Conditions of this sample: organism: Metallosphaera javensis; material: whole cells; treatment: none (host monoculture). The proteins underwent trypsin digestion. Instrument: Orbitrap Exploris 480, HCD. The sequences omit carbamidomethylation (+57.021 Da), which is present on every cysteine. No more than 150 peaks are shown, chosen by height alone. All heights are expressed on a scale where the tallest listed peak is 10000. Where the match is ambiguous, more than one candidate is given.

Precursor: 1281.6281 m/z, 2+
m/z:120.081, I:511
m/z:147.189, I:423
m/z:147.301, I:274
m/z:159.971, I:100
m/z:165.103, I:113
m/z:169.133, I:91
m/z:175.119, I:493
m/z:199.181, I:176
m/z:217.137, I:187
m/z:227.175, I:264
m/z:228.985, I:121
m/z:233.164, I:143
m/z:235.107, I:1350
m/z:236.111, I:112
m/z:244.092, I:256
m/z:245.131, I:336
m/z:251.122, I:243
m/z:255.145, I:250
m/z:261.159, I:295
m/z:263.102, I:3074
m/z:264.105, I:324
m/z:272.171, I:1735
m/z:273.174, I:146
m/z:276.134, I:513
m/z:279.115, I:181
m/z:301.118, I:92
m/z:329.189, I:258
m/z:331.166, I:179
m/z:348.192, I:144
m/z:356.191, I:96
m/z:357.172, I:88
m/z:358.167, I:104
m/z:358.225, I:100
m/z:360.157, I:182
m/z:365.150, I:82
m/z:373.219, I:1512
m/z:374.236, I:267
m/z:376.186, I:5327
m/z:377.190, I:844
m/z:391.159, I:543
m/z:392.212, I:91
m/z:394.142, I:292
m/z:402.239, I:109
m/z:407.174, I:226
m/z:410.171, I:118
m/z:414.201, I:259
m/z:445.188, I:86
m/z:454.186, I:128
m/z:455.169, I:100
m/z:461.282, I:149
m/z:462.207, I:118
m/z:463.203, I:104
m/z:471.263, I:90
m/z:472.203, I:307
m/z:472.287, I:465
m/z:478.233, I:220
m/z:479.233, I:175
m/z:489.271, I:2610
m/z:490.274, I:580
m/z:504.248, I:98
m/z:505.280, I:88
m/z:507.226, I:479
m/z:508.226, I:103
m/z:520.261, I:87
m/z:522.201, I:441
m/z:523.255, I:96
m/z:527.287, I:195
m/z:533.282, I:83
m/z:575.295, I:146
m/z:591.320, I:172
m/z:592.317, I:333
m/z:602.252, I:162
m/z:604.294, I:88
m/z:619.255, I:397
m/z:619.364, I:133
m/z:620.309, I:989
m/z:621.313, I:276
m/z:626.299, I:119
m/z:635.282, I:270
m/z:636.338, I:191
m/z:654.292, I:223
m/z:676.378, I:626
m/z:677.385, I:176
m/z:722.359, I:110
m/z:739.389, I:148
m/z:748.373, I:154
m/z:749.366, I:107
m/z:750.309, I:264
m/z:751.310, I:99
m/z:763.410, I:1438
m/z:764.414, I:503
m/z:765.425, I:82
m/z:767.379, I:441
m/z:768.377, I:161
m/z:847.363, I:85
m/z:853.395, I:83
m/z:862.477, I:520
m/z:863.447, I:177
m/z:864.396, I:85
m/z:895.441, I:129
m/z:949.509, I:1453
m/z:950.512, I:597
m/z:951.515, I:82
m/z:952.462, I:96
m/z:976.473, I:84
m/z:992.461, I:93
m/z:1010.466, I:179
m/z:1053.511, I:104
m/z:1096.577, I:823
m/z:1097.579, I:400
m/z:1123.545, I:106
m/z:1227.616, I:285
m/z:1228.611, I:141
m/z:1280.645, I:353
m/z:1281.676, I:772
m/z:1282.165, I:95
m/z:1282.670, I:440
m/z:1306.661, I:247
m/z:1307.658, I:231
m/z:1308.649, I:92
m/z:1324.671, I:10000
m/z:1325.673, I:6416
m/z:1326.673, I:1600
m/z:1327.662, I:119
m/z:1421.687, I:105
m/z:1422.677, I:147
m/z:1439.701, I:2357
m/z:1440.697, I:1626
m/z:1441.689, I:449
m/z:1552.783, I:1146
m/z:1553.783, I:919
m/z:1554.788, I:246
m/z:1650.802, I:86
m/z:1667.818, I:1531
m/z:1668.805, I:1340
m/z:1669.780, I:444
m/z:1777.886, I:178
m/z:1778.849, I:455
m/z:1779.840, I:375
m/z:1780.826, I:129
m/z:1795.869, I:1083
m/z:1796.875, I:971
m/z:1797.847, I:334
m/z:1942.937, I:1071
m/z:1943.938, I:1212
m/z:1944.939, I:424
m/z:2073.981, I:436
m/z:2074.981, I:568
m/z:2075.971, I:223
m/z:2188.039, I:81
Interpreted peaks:
y1 175.119
y2 272.171
y3 373.219
y4 472.287
y6 676.378
y7 763.410
y8 862.477
y9 949.509
y10 1096.577
y11 1227.616
y12 1324.671
y13 1439.701
y14 1552.783
y15 1667.818
y16 1795.869
y17 1942.937
y18 2073.981
b2 263.102
b3 376.186
b4 489.271
b5 620.309
b6 767.379
b7 895.441
b8 1010.466
b9 1123.545
y2-NH3 255.145
y3-NH3 356.191
y12-H2O 1306.661
y13-H2O 1421.687
y13-NH3 1422.677
y16-NH3 1778.849
b4-H2O 471.263
b6-H2O 749.366
b8-H2O 992.461
a2 235.107
a3 348.192
a5 592.317
a6 739.389
int. LL-CO 199.181
int. LM-CO 217.137
int. LL 227.175
int. FL-CO 233.164
int. QD 244.092
int. LM 245.131
int. MF-CO 251.122
int. FL 261.159
int. FQ 276.134
int. MF 279.115
int. FQD 391.159
int. MFQ 407.174
int. PMFS 463.203
int. QDLD 472.203
int. FQDL 504.248
int. LMFQ 520.261
int. MFQD 522.201
imm F 120.081
a2 M+1 236.111
b2 M+1 264.105
y2 M+1 273.174
b3 M+1 377.190
b4 M+1 490.274
b5 M+1 621.313
y6 M+1 677.385
y7 M+1 764.414
b6 M+1 768.377
y9 M+1 950.512
y9 M+2 951.515
y10 M+1 1097.579
y11 M+1 1228.611
y12-H2O M+1 1307.658
y12 M+1 1325.673
y12 M+2 1326.673
y13 M+1 1440.697
y13 M+2 1441.689
y14 M+1 1553.783
y14 M+2 1554.788
y16-NH3 M+1 1779.840
y16 M+1 1796.875
y17 M+1 1943.938
y17 M+2 1944.939
y18 M+1 2074.981
y18 M+2 2075.971
Sequences that fit:
#1 DFLLMFQDLDPMFSVSGFVTPR [0.99]
Precursor mass error: +3.2 ppm; Bond coverage: 19 of 21; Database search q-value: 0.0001